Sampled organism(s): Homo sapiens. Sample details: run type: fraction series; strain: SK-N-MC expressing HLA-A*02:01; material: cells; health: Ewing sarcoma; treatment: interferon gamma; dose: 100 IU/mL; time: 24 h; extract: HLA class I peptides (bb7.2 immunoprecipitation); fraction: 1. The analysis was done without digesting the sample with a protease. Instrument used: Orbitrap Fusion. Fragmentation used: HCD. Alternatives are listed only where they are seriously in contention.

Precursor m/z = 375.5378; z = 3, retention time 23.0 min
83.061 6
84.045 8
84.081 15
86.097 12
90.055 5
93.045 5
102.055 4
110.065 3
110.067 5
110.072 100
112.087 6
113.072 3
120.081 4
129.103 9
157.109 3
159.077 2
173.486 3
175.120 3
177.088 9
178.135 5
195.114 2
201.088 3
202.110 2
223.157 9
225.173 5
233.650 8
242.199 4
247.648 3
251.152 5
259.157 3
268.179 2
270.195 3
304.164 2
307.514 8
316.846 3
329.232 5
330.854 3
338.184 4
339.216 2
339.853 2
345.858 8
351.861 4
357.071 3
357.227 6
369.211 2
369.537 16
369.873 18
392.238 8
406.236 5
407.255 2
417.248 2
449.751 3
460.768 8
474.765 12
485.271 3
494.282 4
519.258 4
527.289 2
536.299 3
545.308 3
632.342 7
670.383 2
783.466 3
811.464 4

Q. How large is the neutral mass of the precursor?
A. From (m/z − 1.00728) × 3 we get 1123.592 Da.

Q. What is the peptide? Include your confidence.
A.
1) HLKRFEHSA (confident)

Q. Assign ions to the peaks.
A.
y1	90.055
y2	177.088
b2	251.152
b4²⁺	268.179
b6	811.464
b6²⁺	406.236
b7²⁺	474.765
y2-H2O	159.077
y8-H2O²⁺	485.271
a2	223.157
a6	783.466
precursor-H2O³⁺	369.537
imm(E-H2O)	84.045
imm(K-NH3)	84.081
imm(L/I)	86.097
imm(E)	102.055
imm(H)	110.072
imm(R-NH3)	112.087
imm(F)	120.081
precursor-H2O³⁺ 13C	369.873